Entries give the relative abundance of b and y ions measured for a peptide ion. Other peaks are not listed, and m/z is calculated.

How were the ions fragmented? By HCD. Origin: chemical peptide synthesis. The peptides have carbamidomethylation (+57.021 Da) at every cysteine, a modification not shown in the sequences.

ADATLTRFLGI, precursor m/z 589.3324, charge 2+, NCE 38
	(132.102; 0.29) <y(1)+>
	(187.071; 1.00) <b(2)+>
	(189.123; 0.48) <y(2)+>
	(258.108; 0.32) <b(3)+>
	(302.207; 0.04) <y(3)+>
	(359.156; 0.13) <b(4)+>
	(365.198; 0.03) <b(7)++>
	(449.276; 0.02) <y(4)+>
	(605.377; 0.17) <y(5)+>
	(706.425; 0.82) <y(6)+>
	(729.389; 0.16) <b(7)+>
	(819.509; 0.60) <y(7)+>
	(876.457; 0.11) <b(8)+>
	(920.556; 0.38) <y(8)+>
	(989.541; 0.06) <b(9)+>
	(991.594; 0.21) <y(9)+>
	(1046.563; 0.06) <b(10)+>
	(1106.620; 0.04) <y(10)+>

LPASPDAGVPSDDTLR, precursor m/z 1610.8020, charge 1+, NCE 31
	(175.119; 0.08) <y(1)+>
	(288.203; 0.03) <y(2)+>
	(389.251; 0.46) <y(3)+>
	(504.278; 0.44) <y(4)+>
	(619.305; 0.02) <y(5)+>
	(803.389; 0.14) <y(7)+>
	(808.420; 0.09) <b(9)+>
	(959.479; 0.05) <y(9)+>
	(1030.516; 1.00) <y(10)+>
	(1242.596; 0.06) <y(12)+>
	(1329.628; 0.07) <y(13)+>
	(1400.665; 0.19) <y(14)+>
	(1436.690; 0.03) <b(15)+>
	(1497.718; 0.02) <y(15)+>

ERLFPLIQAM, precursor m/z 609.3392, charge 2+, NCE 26
	(150.058; 0.41) <y(1)+>
	(221.095; 0.61) <y(2)+>
	(322.182; 0.04) <b(5)++>
	(349.154; 0.25) <y(3)+>
	(378.724; 0.06) <b(6)++>
	(435.266; 0.39) <b(7)++>
	(462.238; 0.06) <y(4)+>
	(499.295; 0.56) <b(8)++>
	(534.814; 0.49) <b(9)++>
	(546.303; 0.35) <b(4)+>
	(672.375; 0.21) <y(6)+>
	(756.440; 0.76) <b(6)+>
	(869.524; 1.00) <b(7)+>
	(997.583; 0.83) <b(8)+>
	(1068.620; 0.26) <b(9)+>

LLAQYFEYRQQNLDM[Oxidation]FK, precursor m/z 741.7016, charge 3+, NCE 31
	(147.113; 0.15) <y(1)+>
	(227.175; 0.99) <b(2)+>
	(294.181; 0.21) <y(2)+>
	(298.213; 0.18) <b(3)+>
	(426.271; 0.03) <b(4)+>
	(441.217; 0.25) <y(3)+>
	(556.244; 0.11) <y(4)+>
	(598.298; 0.06) <y(9)++>
	(669.328; 0.03) <y(5)+>
	(679.830; 0.24) <y(10)++>
	(744.351; 0.25) <y(11)++>
	(777.889; 0.02) <b(12)++>
	(783.371; 0.09) <y(6)+>
	(817.885; 0.52) <y(12)++>
	(899.417; 0.86) <y(13)++>
	(963.446; 0.18) <y(14)++>
	(998.965; 1.00) <y(15)++>
	(1055.507; 0.11) <y(16)++>
	(1195.589; 0.03) <y(9)+>

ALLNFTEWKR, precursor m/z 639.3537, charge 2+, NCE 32
	(175.119; 0.28) <y(1)+>
	(185.128; 0.85) <b(2)+>
	(298.213; 0.17) <b(3)+>
	(303.214; 0.08) <y(2)+>
	(360.195; 0.01) <y(5)++>
	(412.255; 0.08) <b(4)+>
	(433.730; 0.10) <y(6)++>
	(489.293; 0.21) <y(3)+>
	(490.751; 0.31) <y(7)++>
	(547.293; 0.63) <y(8)++>
	(559.324; 0.05) <b(5)+>
	(603.835; 0.14) <y(9)++>
	(618.336; 0.21) <y(4)+>
	(719.383; 0.67) <y(5)+>
	(866.452; 0.62) <y(6)+>
	(980.495; 1.00) <y(7)+>
	(1093.579; 0.53) <y(8)+>

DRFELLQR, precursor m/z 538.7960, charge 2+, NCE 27
	(175.119; 0.10) <y(1)+>
	(272.135; 0.04) <b(2)+>
	(303.178; 0.02) <y(2)+>
	(416.262; 0.03) <y(3)+>
	(481.283; 1.00) <y(7)++>
	(529.346; 0.08) <y(4)+>
	(548.246; 0.06) <b(4)+>
	(658.388; 0.03) <y(5)+>
	(661.330; 0.05) <b(5)+>
	(774.414; 0.08) <b(6)+>
	(805.457; 0.09) <y(6)+>
	(902.473; 0.11) <b(7)+>

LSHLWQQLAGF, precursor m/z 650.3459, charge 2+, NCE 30
	(166.086; 0.91) <y(1)+>
	(223.108; 1.00) <y(2)+>
	(294.145; 0.28) <y(3)+>
	(338.182; 0.23) <b(3)+>
	(383.206; 0.13) <b(6)++>
	(407.229; 0.07) <y(4)+>
	(447.235; 0.67) <b(7)++>
	(451.266; 0.24) <b(4)+>
	(503.777; 0.30) <b(8)++>
	(535.287; 0.04) <y(5)+>
	(539.296; 0.08) <b(9)++>
	(637.346; 0.23) <b(5)+>
	(765.404; 0.31) <b(6)+>
	(893.463; 0.95) <b(7)+>
	(1006.547; 0.39) <b(8)+>
	(1077.584; 0.28) <b(9)+>
	(1134.605; 0.09) <b(10)+>